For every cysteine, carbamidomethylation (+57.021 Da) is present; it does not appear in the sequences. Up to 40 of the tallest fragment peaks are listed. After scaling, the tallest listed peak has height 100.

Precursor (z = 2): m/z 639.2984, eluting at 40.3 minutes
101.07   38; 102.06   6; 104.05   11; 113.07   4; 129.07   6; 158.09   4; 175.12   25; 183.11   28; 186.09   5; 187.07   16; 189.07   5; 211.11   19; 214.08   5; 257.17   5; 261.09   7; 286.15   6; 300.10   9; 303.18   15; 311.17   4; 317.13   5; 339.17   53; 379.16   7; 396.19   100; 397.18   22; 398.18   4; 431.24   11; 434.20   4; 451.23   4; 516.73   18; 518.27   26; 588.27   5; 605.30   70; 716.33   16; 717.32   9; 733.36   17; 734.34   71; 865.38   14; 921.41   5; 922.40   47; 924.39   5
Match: QVQGMQ(+0.98)SSQQR 0.99
Modified residues: deamidation on Q6
Molecular formula: C49H84N18O20S
Theoretical neutral mass: 1276.5830 Da
Bond coverage: 8 of 10
Source protein: V-type proton ATPase subunit G 2 (ATP6V1G2, O95670)
Species: Homo sapiens
Measured neutral mass: 1276.582 Da
Stretches of unproven order: Q1-Q3
Assignments:
101.07: a1
104.05: imm M
158.09: y1-NH3
175.12: y1
186.09: internal-QG
189.07: internal-GM
211.11: b2-NH3
261.09: internal-MQ(+0.98)
286.15: y2-NH3
303.18: y2
317.13: internal-QGM
339.17: b3-NH3
396.19: b4-NH3
431.24: y3
516.73: y9-H2O^2
518.27: y4
588.27: y5-NH3
605.30: y5
716.33: y6-H2O
734.34: y6
865.38: y7
922.40: y8

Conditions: The sample is from Homo sapiens. The sample: run type: fraction series; material: post-mortem brain tissue; clinical group: dementia; fraction: ERLIC fraction 10. The digest was prepared with trypsin. Peptide fragmentation: HCD.